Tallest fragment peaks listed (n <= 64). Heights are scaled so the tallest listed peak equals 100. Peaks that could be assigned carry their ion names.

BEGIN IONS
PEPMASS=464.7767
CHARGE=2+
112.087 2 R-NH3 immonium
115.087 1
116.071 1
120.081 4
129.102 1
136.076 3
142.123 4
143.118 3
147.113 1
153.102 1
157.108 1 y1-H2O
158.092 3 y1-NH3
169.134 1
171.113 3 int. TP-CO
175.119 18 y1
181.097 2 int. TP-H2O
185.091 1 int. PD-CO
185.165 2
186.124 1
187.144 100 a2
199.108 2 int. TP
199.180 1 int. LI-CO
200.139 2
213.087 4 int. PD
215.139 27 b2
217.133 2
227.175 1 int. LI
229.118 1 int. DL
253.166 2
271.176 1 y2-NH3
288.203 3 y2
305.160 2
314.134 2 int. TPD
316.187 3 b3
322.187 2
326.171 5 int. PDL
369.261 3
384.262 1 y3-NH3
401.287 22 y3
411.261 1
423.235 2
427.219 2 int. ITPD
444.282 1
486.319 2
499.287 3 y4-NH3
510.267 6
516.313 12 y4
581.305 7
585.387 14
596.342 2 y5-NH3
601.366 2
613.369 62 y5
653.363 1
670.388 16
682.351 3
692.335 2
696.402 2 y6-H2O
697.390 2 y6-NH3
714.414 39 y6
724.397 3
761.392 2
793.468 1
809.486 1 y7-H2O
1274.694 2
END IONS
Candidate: TITPDLIR (0.99)
Cleavages seen: 6 of 7
Measured neutral mass: 927.539 Da
Order not fixed by the main ion series: T1-I2

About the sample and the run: The study's record names Spodoptera frugiperda and Trichoplusia ni. Recorded for this sample: strain: Sf21; material: cells; extract: tryptic peptides, high pH reversed-phase prefractionated; method: MaxQuant Andromeda peak list, HCD FTMS. Digest: trypsin. Multiply charged fragments may be listed at their singly charged m/z, since the data were charge-deconvoluted.